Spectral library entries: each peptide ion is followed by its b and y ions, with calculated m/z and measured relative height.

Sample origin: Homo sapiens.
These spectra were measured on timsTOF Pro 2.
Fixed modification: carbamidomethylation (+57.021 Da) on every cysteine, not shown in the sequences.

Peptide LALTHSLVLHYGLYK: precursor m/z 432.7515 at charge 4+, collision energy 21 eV
298.213/48% (b3)|310.176/66% (y2)
390.706/100% (y6++)|480.282/16% (y4)
496.782/57% (y8++)|543.327/82% (b10++)
596.840/57% (y10++)|643.345/87% (y5)
665.369/54% (y11++)|709.911/41% (b13++)
715.893/63% (y12++)|780.404/44% (y6)
835.504/69% (b8)|893.488/54% (y7)
992.556/36% (y8)|1192.672/40% (y10)

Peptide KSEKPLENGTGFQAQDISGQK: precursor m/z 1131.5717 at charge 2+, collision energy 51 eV
473.272/100% (b4)|775.394/50% (y7)
812.451/80% (b7)|846.432/38% (y8)
974.490/63% (y9)|983.516/98% (b9)
1416.712/46% (b13)

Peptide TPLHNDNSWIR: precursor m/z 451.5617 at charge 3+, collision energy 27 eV
288.203/48% (y2)|449.251/49% (b4)
474.282/48% (y3)|521.247/100% (y8++)
561.314/88% (y4)|563.294/46% (b5)
577.789/62% (y9++)|626.315/33% (y10++)
675.357/19% (y5)|678.321/64% (b6)
790.384/48% (y6)|792.363/34% (b7)
879.396/18% (b8)|904.427/66% (y7)
1041.486/50% (y8)|1154.570/30% (y9)

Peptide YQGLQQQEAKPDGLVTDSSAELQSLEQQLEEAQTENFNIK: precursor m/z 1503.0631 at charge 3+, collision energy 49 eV
521.308/36% (y4)|865.441/66% (y7)
993.500/65% (y8)|1064.537/67% (y9)
1193.580/77% (y10)|1244.104/83% (b23++)
1322.622/100% (y11)

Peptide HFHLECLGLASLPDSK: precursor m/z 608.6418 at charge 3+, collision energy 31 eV
412.679/75% (b6++)|422.194/34% (b3)
446.225/75% (y4)|497.732/40% (b8++)
535.278/22% (b4)|554.274/100% (b9++)
589.792/20% (b10++)|646.341/56% (y6)
664.320/56% (b5)|717.378/46% (y7)
824.351/51% (b6)|887.483/51% (y9)
994.456/56% (b8)

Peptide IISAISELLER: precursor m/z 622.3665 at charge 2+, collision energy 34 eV
304.162/44% (y2)|314.207/39% (b3)
385.245/26% (b4)|417.246/31% (y3)
530.330/33% (y4)|659.372/20% (y5)
746.404/69% (y6)|859.488/33% (y7)
930.525/60% (y8)|1017.557/100% (y9)
1130.642/30% (y10)

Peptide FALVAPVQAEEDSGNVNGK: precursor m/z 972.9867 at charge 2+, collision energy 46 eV
332.197/34% (b3)|431.265/100% (b4)
502.302/43% (b5)|675.342/37% (y7)
790.369/34% (y8)|919.412/13% (y9)
1119.491/25% (y11)|1247.550/21% (y12)
1514.708/24% (y15)

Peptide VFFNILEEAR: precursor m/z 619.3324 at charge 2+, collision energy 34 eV
375.199/27% (y3)|504.241/40% (y4)
508.255/18% (b4)|617.325/100% (y5)
621.340/3% (b5)|730.409/29% (y6)
844.452/35% (y7)|991.521/38% (y8)
992.509/20% (b8)|1138.589/15% (y9)

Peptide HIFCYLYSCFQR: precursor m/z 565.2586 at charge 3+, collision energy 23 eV
303.178/13% (y2)|361.160/80% (b5++)
450.246/49% (y3)|558.249/58% (b4)
610.277/42% (y4)|697.309/100% (y5)
721.313/43% (b5)|722.313/36% (y10++)
834.397/59% (b6)|860.372/68% (y6)
997.460/27% (b7)

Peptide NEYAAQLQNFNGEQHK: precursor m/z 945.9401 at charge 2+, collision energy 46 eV
407.156/81% (b3)|478.193/88% (b4)
541.273/39% (y4)|549.230/99% (b5)
598.294/83% (y5)|677.289/100% (b6)
712.337/58% (y6)|790.373/72% (b7)
859.406/58% (y7)|973.449/36% (y8)
1101.507/78% (y9)|1214.591/46% (y10)
1413.687/71% (y12)

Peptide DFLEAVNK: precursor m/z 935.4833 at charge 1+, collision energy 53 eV
261.156/74% (y2)|263.103/98% (b2)
360.224/63% (y3)|376.187/78% (b3)
431.261/98% (y4)|505.229/62% (b4)
560.304/64% (y5)|576.266/87% (b5)
675.335/100% (b6)|820.456/75% (y7)